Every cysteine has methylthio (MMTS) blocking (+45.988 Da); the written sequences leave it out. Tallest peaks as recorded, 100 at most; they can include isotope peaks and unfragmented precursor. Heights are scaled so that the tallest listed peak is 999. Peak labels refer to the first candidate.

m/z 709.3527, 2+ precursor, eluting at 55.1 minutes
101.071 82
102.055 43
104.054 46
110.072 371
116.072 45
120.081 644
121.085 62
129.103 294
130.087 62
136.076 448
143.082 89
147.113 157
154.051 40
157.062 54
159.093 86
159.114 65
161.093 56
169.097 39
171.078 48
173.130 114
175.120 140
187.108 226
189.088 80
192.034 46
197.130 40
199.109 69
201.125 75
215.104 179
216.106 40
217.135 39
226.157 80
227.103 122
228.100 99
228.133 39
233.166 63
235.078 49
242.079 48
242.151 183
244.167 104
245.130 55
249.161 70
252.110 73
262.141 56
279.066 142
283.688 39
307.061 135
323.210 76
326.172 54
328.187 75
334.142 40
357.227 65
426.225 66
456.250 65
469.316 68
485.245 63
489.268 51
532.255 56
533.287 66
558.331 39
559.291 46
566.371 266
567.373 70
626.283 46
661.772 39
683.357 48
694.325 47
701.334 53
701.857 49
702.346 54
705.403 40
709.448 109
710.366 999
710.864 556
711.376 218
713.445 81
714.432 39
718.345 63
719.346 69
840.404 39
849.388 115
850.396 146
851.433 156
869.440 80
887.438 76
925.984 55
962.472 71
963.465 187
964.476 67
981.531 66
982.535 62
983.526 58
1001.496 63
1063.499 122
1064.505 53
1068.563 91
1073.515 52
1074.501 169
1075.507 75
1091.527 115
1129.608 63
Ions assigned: immonium Q (101.071), immonium M (104.054), y1-H2O (129.103), y1-NH3 (130.087), y1 (147.113), a2 (187.108), b2 (215.104), b2 M+1 (216.106), y2 (262.141), b3 (328.187), b4 (456.250), y4 (489.268), b6-NH3 (683.357), y6 (718.345), y7 (849.388), y8 (962.472), y9-NH3 (1073.515)
Best match: DVIQIMNDNIDK (confidence 0.90)
Bond coverage: 8 of 11 | Measured neutral mass: 1416.691 Da | Order not shown by the fragments: D1-V2, N7-D8, N9-I10

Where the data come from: Taxon: Saccharomyces cerevisiae. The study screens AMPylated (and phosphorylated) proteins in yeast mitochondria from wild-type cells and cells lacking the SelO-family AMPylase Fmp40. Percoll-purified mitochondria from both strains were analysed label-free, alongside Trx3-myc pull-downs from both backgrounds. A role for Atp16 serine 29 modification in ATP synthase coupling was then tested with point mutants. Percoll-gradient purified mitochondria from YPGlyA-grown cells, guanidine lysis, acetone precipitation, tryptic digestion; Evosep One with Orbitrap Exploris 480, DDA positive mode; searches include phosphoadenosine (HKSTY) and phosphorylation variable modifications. Sample conditions: material: mitochondria; method: Orbitrap Exploris 480, DDA positive mode. Enzyme: trypsin.